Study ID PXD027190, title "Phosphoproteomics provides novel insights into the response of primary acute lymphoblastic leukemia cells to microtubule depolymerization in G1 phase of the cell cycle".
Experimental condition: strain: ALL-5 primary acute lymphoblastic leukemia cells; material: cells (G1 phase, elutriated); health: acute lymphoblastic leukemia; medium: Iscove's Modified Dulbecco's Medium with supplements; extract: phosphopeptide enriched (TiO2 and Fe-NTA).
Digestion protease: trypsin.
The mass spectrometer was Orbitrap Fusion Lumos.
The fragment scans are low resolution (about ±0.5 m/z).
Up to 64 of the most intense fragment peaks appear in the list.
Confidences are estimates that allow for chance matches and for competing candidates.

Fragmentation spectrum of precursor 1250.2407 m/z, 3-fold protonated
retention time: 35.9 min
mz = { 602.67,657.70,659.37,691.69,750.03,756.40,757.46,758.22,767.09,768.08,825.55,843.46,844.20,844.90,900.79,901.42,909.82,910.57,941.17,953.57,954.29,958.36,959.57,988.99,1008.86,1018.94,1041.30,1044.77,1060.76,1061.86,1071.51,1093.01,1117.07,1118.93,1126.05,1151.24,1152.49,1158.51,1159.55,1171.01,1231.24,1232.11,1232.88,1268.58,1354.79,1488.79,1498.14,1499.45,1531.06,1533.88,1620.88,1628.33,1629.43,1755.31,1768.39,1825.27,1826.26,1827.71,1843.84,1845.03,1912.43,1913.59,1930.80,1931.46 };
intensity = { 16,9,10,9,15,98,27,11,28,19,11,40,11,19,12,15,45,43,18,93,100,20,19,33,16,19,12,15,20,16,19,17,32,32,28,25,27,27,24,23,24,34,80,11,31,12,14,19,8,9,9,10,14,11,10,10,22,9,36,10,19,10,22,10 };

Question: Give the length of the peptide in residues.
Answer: It contains 31 residues.

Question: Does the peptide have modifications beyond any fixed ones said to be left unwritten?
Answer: Yes. Modification(s): a TMT 6/10/11-plex tag on the N-terminus, phosphorylation on S3 and a TMT 6/10/11-plex tag on K31.

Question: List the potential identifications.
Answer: [TMT6plex]-ALS[Phospho]EEMADTLEEGSASPTSPDYSLDSPGPEK[TMT6plex] - highly likely, 95%

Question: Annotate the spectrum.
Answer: 756.40: y5, 953.57: y16^2, 909.82: y15^2, 843.46: y6, 1843.84: b15, 988.99: y17^2, 1354.79: y24^2, 757.46: y5 isotope, 1158.51: y9, 1930.80: b16, 958.36: y7, 1071.51: y8, 1041.30: b7, 659.37: y4, 1845.03: b15 isotope, 1620.88: y13, 1533.88: y12

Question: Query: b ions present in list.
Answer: b7, b15 and b16.

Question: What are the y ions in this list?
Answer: y4, y5, y6, y7, y8, y9, y12, y13, y15, y16, y17 and y24.

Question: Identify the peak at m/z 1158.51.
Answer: The m/z 1158.51 peak is y9, meaning the last 9 residues (SLDSPGPEK), charge 1+.

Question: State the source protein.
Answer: SAM and SH3 domain-containing protein 3 (SASH3, O75995), residues 95 to 125.